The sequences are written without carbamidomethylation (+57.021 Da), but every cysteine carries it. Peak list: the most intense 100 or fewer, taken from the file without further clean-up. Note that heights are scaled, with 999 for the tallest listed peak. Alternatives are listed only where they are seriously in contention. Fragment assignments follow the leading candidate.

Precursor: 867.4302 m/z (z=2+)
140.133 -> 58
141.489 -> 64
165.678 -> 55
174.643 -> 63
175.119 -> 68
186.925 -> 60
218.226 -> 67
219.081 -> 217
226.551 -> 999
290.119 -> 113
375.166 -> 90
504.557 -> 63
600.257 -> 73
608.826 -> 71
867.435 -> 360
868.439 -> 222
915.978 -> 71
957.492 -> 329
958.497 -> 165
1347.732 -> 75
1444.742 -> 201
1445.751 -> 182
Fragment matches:
y1+ 175.119
y8+ 957.492
y12+ 1444.742
b2+ 219.081
b3+ 290.119
y10-NH3++ 608.826
precursor++ 867.435
int PNY 375.166
y8+ M+1 958.497
y12+ M+1 1445.751
Suggested sequence: M[+15.9949]AAPNYLPTDQDILR (90%)
Modifications: oxidation on M1
Chemical formula: C75H120N20O25S
Precursor mass error: +0.2 ppm
Bonds covered: 4 of 14
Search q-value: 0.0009
Protein: Guanine nucleotide-binding protein subunit alpha (FOMPIDRAFT_1034807, S8FUA4)
Residues: 162-176
Observed mass: 1732.846 Da
Residues whose order the peaks leave open: M1-A2, P4-L7, P8-L14

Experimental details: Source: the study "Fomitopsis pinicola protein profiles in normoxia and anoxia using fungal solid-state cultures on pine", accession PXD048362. Organism: Fomitopsis pinicola. Protein digestion was performed with trypsin. Spectra were acquired on Orbitrap Exploris 480.